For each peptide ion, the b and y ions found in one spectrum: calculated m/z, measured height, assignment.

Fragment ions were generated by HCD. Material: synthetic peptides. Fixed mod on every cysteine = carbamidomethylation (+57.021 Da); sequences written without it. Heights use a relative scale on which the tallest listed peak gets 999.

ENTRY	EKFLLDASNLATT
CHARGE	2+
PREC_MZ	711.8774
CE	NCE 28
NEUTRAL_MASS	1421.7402
m/e, norm. int., Ion
120.0655, 200, y1
221.1132, 999, y2
258.1448, 110, b2
292.1503, 70, y3
405.2133, 170, b3
509.7638, 110, b9^2
518.2973, 160, b4
566.3058, 170, b10^2
601.8244, 90, b11^2
606.3093, 20, y6
631.3813, 200, b5
652.3483, 140, b12^2
677.3464, 20, y7
746.4083, 150, b6
792.3734, 30, y8
817.4454, 100, b7
904.4775, 50, b8
905.4575, 60, y9
1018.5204, 300, b9
1131.6045, 260, b10
1202.6416, 519, b11
1303.6892, 40, b12
END

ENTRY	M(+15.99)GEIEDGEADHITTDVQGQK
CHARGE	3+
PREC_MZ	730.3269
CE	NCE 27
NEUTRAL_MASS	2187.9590
m/e, norm. int., Ion
147.1128, 34, y1
205.0641, 517, b2
332.1928, 69, y3
334.1067, 689, b3
447.1908, 138, b4
460.2514, 34, y4
559.3198, 103, y5
563.7962, 69, y10^2
600.7273, 69, b11^2
656.8282, 69, y12^2
674.3468, 69, y6
721.3495, 138, y13^2
749.8602, 310, y14^2
775.3945, 69, y7
807.3737, 586, y15^2
871.8950, 999, y16^2
876.4421, 310, y8
928.4371, 896, y17^2
989.5262, 103, y9
992.9584, 138, y18^2
1021.4691, 276, y19^2
1126.5851, 34, y10
END

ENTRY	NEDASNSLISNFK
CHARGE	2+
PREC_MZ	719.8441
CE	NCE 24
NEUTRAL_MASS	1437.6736
m/e, norm. int., Ion
147.1128, 80, y1
244.0928, 889, b2
294.1812, 140, y2
359.1198, 480, b3
408.2242, 160, y3
430.1569, 300, b4
495.2562, 929, y4
517.1889, 100, b5
598.3013, 20, y11^2
608.3402, 400, y5
631.2318, 40, b6
662.8226, 50, y12^2
718.2639, 60, b7
721.4243, 230, y6
808.4564, 340, y7
831.3479, 60, b8
922.4993, 400, y8
944.4319, 90, b9
1009.5313, 759, y9
1031.4640, 20, b10
1080.5684, 430, y10
1195.5953, 999, y11
1292.5753, 20, b12
1324.6379, 10, y12
END

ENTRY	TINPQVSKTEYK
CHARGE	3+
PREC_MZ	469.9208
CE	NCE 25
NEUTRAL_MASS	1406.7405
m/e, norm. int., Ion
147.1128, 50, y1
215.1390, 180, b2
310.1761, 90, y2
329.1819, 30, b3
439.2187, 20, y3
491.7638, 30, y8^2
540.2902, 400, y9^2
597.3117, 999, y10^2
653.8537, 70, y11^2
668.3614, 10, y5
755.3934, 60, y6
854.4618, 40, y7
982.5204, 20, y8
END

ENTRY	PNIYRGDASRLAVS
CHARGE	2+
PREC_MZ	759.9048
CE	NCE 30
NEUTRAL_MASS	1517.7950
m/e, norm. int., Ion
205.1183, 70, y2
212.1030, 300, b2
325.1870, 180, b3
565.7887, 340, b10^2
622.3307, 120, b11^2
644.3515, 170, b5
654.3569, 150, y12^2
657.8493, 430, b12^2
703.4097, 719, y7
707.3835, 999, b13^2
711.3784, 80, y13^2
816.3999, 679, b7
875.4581, 240, y9
END

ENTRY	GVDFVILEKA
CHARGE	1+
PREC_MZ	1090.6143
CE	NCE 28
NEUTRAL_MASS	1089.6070
m/e, norm. int., Ion
157.0972, 10, b2
218.1499, 160, y2
272.1241, 130, b3
347.1925, 100, y3
419.1925, 529, b4
460.2766, 470, y4
518.2609, 999, b5
573.3607, 460, y5
631.3450, 889, b6
672.4291, 80, y6
744.4291, 380, b7
819.4974, 130, y7
873.4716, 340, b8
934.5244, 60, y8
1001.5666, 50, b9
END

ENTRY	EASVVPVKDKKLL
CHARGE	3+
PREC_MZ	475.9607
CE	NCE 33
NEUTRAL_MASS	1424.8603
m/e, norm. int., Ion
132.1019, 30, y1
201.0870, 30, b2
245.1860, 90, y2
288.1190, 40, b3
372.7525, 30, y6^2
373.2809, 40, y3
422.2867, 30, y7^2
470.8131, 999, y8^2
501.3759, 80, y4
520.3474, 330, y9^2
569.8815, 70, y10^2
613.3976, 220, y11^2
616.4028, 60, y5
648.9161, 60, y12^2
744.4978, 120, y6
843.5662, 50, y7
940.6190, 330, y8
1039.6874, 20, y9
END

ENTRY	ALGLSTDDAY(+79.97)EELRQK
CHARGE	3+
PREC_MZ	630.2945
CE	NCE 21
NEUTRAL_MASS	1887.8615
m/e, norm. int., Ion
185.1284, 140, b2
242.1499, 60, b3
355.2340, 40, b4
673.7849, 20, y10^2
724.3087, 60, y11^2
767.8247, 370, y12^2
824.3667, 70, y13^2
852.8774, 999, y14^2
909.4195, 10, y15^2
END

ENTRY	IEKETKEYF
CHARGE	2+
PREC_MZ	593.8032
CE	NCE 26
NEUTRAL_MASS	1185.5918
m/e, norm. int., Ion
166.0863, 200, y1
243.1339, 470, b2
329.1496, 270, y2
371.2289, 50, b3
429.7320, 30, b7^2
458.1922, 20, y3
472.7398, 999, y7^2
500.2715, 120, b4
511.2637, 699, b8^2
537.2611, 430, y8^2
586.2871, 90, y4
601.3192, 60, b5
687.3348, 210, y5
729.4141, 90, b6
816.3774, 350, y6
858.4567, 200, b7
944.4724, 709, y7
1021.5201, 140, b8
1073.5150, 170, y8
END

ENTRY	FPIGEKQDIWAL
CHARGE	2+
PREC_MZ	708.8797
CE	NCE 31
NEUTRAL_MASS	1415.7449
m/e, norm. int., Ion
132.1019, 310, y1
203.1390, 529, y2
245.1284, 509, b2
358.2125, 140, b3
389.2183, 170, y3
415.2340, 70, b4
458.2322, 220, b8^2
514.7742, 130, b9^2
544.2766, 180, b5
607.8138, 220, b10^2
635.3455, 110, y11^2
643.3324, 460, b11^2
672.3715, 150, b6
800.4301, 120, b7
873.4828, 40, y7
915.4570, 440, b8
1028.5411, 999, b9
1059.5470, 240, y9
1172.6310, 170, y10
1214.6205, 200, b10
1269.6837, 30, y11
1285.6576, 40, b11
END

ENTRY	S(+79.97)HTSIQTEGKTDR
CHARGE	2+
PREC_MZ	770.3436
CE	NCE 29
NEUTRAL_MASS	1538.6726
m/e, norm. int., Ion
175.1190, 480, y1
305.0645, 719, b2
391.1936, 230, y3
406.1122, 310, b3
493.1443, 150, b4
576.3100, 300, y5
606.2283, 150, b5
618.3149, 280, y11^2
686.8444, 679, y12^2
705.3526, 220, y6
734.2869, 100, b6
806.4003, 639, y7
934.4589, 999, y8
964.3772, 90, b8
1047.5430, 420, y9
1134.5750, 899, y10
1235.6227, 739, y11
1365.5682, 140, b12
END

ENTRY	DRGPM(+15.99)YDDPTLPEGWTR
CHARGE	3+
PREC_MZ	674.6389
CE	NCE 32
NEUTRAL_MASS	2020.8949
m/e, norm. int., Ion
175.1190, 40, y1
272.1353, 20, b2
276.1666, 20, y2
373.1850, 300, y6^2
429.7271, 20, y7^2
483.6847, 30, b8^2
519.2674, 190, y4
528.7773, 20, y9^2
532.2111, 20, b9^2
573.2449, 70, b5
582.7349, 20, b10^2
648.3100, 120, y5
736.3083, 30, b6
745.3628, 999, y6
851.3352, 80, b7
858.4468, 80, y7
959.4945, 40, y8
966.3622, 270, b8
1164.4626, 90, b10
1277.5466, 40, b11
END

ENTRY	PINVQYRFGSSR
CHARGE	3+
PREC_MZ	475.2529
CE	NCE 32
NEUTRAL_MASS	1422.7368
m/e, norm. int., Ion
136.0730, 70, immonium Y
175.1190, 60, y1
211.1441, 60, b2
325.1870, 30, b3
406.2045, 20, y4
436.7223, 30, y7^2
500.7516, 60, y8^2
550.2858, 120, y9^2
553.2729, 30, y5
607.3073, 999, y10^2
663.8493, 619, y11^2
END